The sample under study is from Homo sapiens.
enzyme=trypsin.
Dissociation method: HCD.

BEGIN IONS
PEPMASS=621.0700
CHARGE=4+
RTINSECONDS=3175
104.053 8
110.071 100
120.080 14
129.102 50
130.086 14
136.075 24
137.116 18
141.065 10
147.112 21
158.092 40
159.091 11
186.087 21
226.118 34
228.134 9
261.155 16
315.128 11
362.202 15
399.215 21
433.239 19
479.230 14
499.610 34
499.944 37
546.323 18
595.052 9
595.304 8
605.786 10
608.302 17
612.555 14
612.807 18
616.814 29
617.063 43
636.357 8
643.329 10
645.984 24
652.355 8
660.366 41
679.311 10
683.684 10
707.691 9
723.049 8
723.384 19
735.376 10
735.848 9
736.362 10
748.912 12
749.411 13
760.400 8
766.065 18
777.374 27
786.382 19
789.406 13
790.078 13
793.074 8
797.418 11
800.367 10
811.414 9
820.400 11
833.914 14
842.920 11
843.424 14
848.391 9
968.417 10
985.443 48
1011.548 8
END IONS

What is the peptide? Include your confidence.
{"NAEYVRDHPQFLTLHNLATNK": "99%"}

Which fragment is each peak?
147.112 -> y1; 261.155 -> y2; 362.202 -> y3; 433.239 -> y4; 546.323 -> y5; 660.366 -> y6; 797.418 -> y7; 399.215 -> y7^2+; 1011.548 -> y9; 636.357 -> y11^2+; 748.912 -> y13^2+; 499.610 -> y13^3+; 723.049 -> y18^3+; 766.065 -> y19^3+; 186.087 -> b2; 315.128 -> b3; 848.391 -> b7; 985.443 -> b8; 605.786 -> b10^2+; 679.311 -> b11^2+; 786.382 -> b13^2+; 842.920 -> b14^2+; 645.984 -> b16^3+; 683.684 -> b17^3+; 129.102 -> y1-H2O; 130.086 -> y1-NH3; 968.417 -> b8-NH3; 777.374 -> b13-H2O^2+; 833.914 -> b14-H2O^2+; 158.092 -> a2; 616.814 -> p-NH3^4+; 226.118 -> PQ internal; 228.134 -> NL internal; 110.071 -> immonium H; 120.080 -> immonium F; 136.075 -> immonium Y; 499.944 -> y13^3+ iso1; 617.063 -> p-NH3^4+ iso1; 723.384 -> y18^3+ iso1; 749.411 -> y13^2+ iso1; 843.424 -> b14^2+ iso1

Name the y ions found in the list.
y1, y2, y3, y4, y5, y6, y7, y9, y11, y13, y18 and y19.